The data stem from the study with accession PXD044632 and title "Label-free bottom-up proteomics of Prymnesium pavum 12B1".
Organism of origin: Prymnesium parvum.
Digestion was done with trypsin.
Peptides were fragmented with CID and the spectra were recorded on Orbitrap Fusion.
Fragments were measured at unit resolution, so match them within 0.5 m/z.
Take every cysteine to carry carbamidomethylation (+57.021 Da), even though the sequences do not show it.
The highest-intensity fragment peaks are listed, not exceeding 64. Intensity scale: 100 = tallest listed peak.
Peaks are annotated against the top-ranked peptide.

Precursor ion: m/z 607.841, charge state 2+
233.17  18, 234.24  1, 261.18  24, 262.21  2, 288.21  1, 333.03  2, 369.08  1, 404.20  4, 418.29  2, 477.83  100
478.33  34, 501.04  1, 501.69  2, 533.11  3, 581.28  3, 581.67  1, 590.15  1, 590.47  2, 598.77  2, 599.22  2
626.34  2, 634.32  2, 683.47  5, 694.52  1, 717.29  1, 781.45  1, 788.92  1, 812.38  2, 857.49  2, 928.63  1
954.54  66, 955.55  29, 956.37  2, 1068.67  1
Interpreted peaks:
| m/z | ion |
|---|---|
| 233.17 | a(2)+ |
| 261.18 | b(2)+ |
| 418.29 | y(4)+ |
| 477.83 | y(8)++ |
| 581.28 | y(5)+ |
| 598.77 | prec-H2O++ |
| 634.32 | b(5)+ |
| 954.54 | y(8)+ |
| 955.55 | b(8)+ |
| 956.37 | b(8)+ iso1 |
First choice: FLPYLYTGLK
Estimated probability: 0.99
Chemical formula: C62H91N11O14
Species: Prymnesium parvum
Order not shown by the fragments: F1-L2, P3-L5, T7-G8, L9-K10